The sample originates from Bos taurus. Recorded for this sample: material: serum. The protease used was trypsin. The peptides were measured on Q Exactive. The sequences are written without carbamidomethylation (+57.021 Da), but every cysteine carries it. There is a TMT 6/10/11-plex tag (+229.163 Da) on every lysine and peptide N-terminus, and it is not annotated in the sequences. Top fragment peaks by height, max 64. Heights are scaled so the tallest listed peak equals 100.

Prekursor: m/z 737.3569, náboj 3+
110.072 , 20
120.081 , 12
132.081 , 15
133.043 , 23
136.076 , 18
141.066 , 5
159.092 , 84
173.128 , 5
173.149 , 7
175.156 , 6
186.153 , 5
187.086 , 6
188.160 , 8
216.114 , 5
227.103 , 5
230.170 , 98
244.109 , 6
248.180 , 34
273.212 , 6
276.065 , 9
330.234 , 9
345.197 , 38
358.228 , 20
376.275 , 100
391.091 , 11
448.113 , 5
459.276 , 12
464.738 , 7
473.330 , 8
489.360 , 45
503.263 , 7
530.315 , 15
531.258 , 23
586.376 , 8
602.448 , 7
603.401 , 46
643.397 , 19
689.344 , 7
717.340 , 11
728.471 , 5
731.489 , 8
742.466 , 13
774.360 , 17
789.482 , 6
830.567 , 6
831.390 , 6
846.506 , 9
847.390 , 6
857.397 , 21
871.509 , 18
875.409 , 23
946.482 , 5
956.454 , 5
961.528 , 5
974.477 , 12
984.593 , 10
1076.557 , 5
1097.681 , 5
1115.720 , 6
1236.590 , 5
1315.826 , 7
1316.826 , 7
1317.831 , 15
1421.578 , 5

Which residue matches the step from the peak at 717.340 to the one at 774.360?
The gap comes to 57.020. The residue that fits is glycine (G), residue mass 57.021.

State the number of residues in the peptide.
Residues: 15.

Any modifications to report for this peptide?
Yes, it has deamidation on N1.

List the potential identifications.
N[Deamidated]GEWGTVCDDGWNLK (firm, 99%)

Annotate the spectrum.
imm. C(cam) (133.043) | imm. W (159.092) | internal WG-CO (216.114) | whole tag (230.170) | internal WG (244.109) | internal CD (276.065) | b1 (345.197) | y1 (376.275) | internal CDD (391.091) | internal CDDG (448.113) | y2 (489.360) | a3 (503.263) | b3 (531.258) | y3-NH3 (586.376) | y3 (603.401) | a4 (689.344) | b4 (717.340) | b5 (774.360) | y4 (789.482) | y5 (846.506) | b6-H2O (857.397) | b6 (875.409) | a7 (946.482) | y6 (961.528) | b7 (974.477) | y7 (1076.557) | y8 (1236.590) | b11 (1421.578)